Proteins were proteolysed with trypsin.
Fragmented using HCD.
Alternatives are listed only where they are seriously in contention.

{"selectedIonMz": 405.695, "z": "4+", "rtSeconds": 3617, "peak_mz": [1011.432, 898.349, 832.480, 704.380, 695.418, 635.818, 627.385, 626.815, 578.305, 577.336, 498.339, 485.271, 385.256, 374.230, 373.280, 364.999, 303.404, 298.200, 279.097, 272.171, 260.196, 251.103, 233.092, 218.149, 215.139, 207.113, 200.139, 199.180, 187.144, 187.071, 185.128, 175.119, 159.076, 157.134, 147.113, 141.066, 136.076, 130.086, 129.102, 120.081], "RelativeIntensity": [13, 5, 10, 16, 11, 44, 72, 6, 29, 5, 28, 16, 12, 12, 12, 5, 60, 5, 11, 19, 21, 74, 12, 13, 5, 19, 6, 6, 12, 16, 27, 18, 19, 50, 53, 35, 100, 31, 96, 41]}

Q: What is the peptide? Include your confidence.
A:
* ADYDGEHKSEDIIK (near certain)

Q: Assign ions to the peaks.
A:
- y1, 147.11
- y2, 260.20
- y3, 373.28
- y3^2, 187.14
- y6, 704.38
- y7, 832.48
- y8^2, 485.27
- y10^2, 578.31
- y11^2, 635.82
- b2, 187.07
- y1-18, 129.10
- y1-17, 130.09
- y11-18^2, 626.82
- a2, 159.08
- Y immonium, 136.08

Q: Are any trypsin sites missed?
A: The sequence shows 1: after K8.

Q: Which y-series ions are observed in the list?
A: y1, y2, y3, y6, y7, y8, y10 and y11.

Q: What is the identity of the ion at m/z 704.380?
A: The signal at m/z 704.380 is annotated y6: the last 6 residues (SEDIIK), charge 1+.

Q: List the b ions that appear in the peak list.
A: b2.